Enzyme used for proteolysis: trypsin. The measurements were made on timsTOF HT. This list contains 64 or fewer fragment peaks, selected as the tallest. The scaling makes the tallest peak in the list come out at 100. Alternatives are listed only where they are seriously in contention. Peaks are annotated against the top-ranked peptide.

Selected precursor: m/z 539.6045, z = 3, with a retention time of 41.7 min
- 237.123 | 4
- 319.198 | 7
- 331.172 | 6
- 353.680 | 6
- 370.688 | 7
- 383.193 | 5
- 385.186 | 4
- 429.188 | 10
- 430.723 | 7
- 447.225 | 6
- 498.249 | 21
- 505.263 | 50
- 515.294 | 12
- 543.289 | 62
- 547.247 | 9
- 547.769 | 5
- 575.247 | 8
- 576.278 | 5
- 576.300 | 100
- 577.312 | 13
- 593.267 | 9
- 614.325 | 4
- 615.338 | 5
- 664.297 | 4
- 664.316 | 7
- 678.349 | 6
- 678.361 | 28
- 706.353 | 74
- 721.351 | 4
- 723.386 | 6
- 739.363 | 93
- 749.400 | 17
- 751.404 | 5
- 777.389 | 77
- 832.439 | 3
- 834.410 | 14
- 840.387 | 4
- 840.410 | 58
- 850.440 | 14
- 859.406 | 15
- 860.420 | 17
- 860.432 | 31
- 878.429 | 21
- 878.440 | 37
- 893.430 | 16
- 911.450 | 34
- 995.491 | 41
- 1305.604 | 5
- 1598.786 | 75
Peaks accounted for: y3 319.198, y5 505.263, y6 576.300, y7 739.363, y8 840.410, y9 911.450, b5 543.289, b6 706.353, b6++ 353.680, b7 777.389, b8 878.440, y7-H2O 721.351, y9-H2O 893.430, y9-H2O++ 447.225, b8-H2O 860.420, b10-H2O++ 547.769, b11-H2O++ 576.278, a5 515.294, a6 678.361, a7 749.400, a8 850.440
Suggested sequence: SRGELYATYAGETAK (99%)
Modified residues: none; Theoretical neutral mass: 1615.7842 Da; Backbone bonds with an ion: 7 of 14; Order taken from the database: S1-L5, G11-E12, T13-K15